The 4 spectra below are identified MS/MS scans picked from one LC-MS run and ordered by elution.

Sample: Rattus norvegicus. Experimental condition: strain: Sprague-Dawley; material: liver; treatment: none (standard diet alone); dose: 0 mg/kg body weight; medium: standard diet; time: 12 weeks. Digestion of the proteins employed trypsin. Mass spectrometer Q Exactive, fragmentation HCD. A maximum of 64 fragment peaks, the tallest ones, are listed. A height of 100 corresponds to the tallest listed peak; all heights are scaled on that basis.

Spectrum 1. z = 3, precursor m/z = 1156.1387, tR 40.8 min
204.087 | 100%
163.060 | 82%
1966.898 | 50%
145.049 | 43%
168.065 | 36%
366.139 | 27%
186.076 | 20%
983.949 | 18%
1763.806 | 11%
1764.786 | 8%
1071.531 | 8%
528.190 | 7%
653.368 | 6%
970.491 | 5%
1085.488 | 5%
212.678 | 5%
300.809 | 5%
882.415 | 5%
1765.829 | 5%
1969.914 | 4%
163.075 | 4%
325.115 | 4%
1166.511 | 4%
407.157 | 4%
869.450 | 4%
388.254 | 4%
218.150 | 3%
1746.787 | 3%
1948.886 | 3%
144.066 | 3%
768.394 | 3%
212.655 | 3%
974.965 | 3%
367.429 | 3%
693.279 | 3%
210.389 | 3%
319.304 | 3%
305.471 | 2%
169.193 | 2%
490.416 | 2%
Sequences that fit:
  DAGYTN(+1702.58)ATTTDQHGLAK	probable, 90%
Mods: an N-glycan of composition HexNAc2Hex8 on N6; Chemical formula: C137H220N24O79; Backbone bonds with an ion: 8 of 16; Measured neutral mass: 3465.394 Da; Residues the ladder does not order: D1-Y4, T5-A7, Q12-H13, G14-L15, A16-K17
Interpreted peaks: 144.066 -> HexNAc fragment oxonium; 168.065 -> HexNAc-2H2O oxonium; 186.076 -> HexNAc-H2O oxonium; 204.087 -> HexNAc oxonium; 218.150 -> y2; 366.139 -> HexHexNAc oxonium; 388.254 -> y4; 407.157 -> b4; 528.190 -> Hex2HexNAc oxonium; 653.368 -> y6; 693.279 -> b7; 768.394 -> y7; 869.450 -> y8; 882.415 -> Y0^2+; 970.491 -> y9; 983.949 -> Y1^2+; 1071.531 -> y10; 1085.488 -> Y2^2+; 1166.511 -> Y3^2+; 1763.806 -> Y0; 1966.898 -> Y1

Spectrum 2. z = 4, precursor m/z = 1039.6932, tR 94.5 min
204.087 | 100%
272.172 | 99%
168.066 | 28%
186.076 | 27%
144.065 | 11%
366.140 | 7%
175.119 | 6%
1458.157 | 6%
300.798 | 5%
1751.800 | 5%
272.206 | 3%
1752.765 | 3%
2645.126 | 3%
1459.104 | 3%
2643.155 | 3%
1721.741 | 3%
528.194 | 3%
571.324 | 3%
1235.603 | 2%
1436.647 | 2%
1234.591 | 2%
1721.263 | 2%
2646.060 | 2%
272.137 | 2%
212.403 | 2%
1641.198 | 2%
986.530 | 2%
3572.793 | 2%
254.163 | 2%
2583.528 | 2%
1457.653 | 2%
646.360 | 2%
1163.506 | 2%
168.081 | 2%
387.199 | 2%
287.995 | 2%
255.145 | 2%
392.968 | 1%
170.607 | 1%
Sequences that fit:
  HNNDTQHIWESDSNEFSVIADPR carrying about 1445 Da of N-glycan of unsettled composition	probable, 90%
Measured neutral mass: 4154.744 Da
Interpreted peaks: 144.065 -> HexNAc fragment oxonium; 168.066 -> HexNAc-2H2O oxonium; 175.119 -> y1; 186.076 -> HexNAc-H2O oxonium; 204.087 -> HexNAc oxonium; 254.163 -> y2-H2O; 255.145 -> y2-NH3; 272.172 -> y2; 366.140 -> HexHexNAc oxonium; 387.199 -> y3; 528.194 -> Hex2HexNAc oxonium; 571.324 -> y5; 1234.591 -> y11; 1235.603 -> y11 iso1; 1436.647 -> y13; 1457.653 -> Y1^2+; 1458.157 -> Y1^2+ iso1; 1721.263 -> Y4^2+; 1751.800 -> y15

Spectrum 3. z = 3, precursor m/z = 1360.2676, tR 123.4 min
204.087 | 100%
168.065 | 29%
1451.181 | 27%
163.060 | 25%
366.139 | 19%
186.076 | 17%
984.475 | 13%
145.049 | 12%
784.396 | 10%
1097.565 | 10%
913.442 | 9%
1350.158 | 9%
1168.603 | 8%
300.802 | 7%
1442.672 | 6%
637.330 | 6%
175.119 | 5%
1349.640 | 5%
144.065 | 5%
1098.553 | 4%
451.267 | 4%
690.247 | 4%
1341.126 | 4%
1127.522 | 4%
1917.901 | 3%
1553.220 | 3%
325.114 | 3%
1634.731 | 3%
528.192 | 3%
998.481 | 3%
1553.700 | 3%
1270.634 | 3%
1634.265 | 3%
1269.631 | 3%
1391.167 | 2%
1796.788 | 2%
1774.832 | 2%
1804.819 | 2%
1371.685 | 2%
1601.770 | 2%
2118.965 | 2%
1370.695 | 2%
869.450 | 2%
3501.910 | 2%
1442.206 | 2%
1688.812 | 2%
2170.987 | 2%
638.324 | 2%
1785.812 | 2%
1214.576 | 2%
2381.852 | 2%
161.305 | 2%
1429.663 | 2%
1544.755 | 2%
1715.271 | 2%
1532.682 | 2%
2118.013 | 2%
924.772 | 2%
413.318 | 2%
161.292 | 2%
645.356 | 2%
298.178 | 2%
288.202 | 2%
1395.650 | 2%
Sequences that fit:
  IPTVSFSHEESN(+1378.48)TTALAEFGEYIR selected as M+2	probable, 90%
Mods: an N-glycan of composition HexNAc2Hex6 on N12; Chemical formula: C172H266N32O81; Backbone bonds with an ion: 17 of 23; Species: Rattus norvegicus; Measured neutral mass: 4077.781 Da (M+2 peak); Residues the ladder does not order: I1-F6, S7-H8
Interpreted peaks: 144.065 -> HexNAc fragment oxonium; 168.065 -> HexNAc-2H2O oxonium; 175.119 -> y1; 186.076 -> HexNAc-H2O oxonium; 204.087 -> HexNAc oxonium; 288.202 -> y2; 298.178 -> int. PTV; 366.139 -> HexHexNAc oxonium; 451.267 -> y3; 528.192 -> Hex2HexNAc oxonium; 637.330 -> y5; 645.356 -> b6; 784.396 -> y6; 869.450 -> b8; 913.442 -> y7; 984.475 -> y8; 998.481 -> b9; 1097.565 -> y9; 1127.522 -> b10; 1168.603 -> y10; 1214.576 -> b11; 1269.631 -> y11; 1270.634 -> y11 iso1; 1349.640 -> Y0^2+; 1370.695 -> y12; 1429.663 -> b13; 1451.181 -> Y1^2+; 1601.770 -> b15; 2118.965 -> b20

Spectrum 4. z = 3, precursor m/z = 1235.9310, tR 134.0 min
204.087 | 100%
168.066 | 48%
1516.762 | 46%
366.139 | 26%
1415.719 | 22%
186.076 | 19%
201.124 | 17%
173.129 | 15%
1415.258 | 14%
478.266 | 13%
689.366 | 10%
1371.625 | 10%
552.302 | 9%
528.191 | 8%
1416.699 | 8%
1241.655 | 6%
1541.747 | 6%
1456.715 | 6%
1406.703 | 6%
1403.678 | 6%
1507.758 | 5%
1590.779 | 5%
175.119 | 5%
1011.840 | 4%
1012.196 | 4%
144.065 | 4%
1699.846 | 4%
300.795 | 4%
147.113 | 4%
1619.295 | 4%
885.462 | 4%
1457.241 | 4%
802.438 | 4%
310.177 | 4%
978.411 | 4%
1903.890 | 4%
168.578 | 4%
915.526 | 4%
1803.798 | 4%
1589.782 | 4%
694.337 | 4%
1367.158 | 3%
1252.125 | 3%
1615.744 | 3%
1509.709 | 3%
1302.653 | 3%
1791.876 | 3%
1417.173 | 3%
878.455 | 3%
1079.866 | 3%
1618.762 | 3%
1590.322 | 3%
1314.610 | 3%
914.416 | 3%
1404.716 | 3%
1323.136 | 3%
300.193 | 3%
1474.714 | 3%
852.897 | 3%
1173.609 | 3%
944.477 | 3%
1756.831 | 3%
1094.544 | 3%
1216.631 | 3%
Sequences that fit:
  TVVTEAGNLLKDN(+876.32)ATEEEILHYLEK	probable, 90%
Mods: an N-glycan of composition HexNAc2Hex2Fuc1 on N13; Chemical formula: C158H257N33O68; Backbone bonds with an ion: 13 of 24; Species: Rattus norvegicus; Measured neutral mass: 3704.771 Da; Residues the ladder does not order: T1-V2, T4-L9, L10-D12, Y22-E24
Interpreted peaks: 144.065 -> HexNAc fragment oxonium; 147.113 -> y1; 168.066 -> HexNAc-2H2O oxonium; 173.129 -> a2; 186.076 -> HexNAc-H2O oxonium; 201.124 -> b2; 204.087 -> HexNAc oxonium; 300.193 -> b3; 366.139 -> HexHexNAc oxonium; 528.191 -> Hex2HexNAc oxonium; 552.302 -> y4; 689.366 -> y5; 802.438 -> y6; 885.462 -> b9; 915.526 -> y7; 1173.609 -> y9; 1241.655 -> b12; 1302.653 -> y10; 1403.678 -> y11; 1456.715 -> y12-H2O; 1474.714 -> y12; 1516.762 -> Y1^2+; 1589.782 -> Y1+Fuc^2+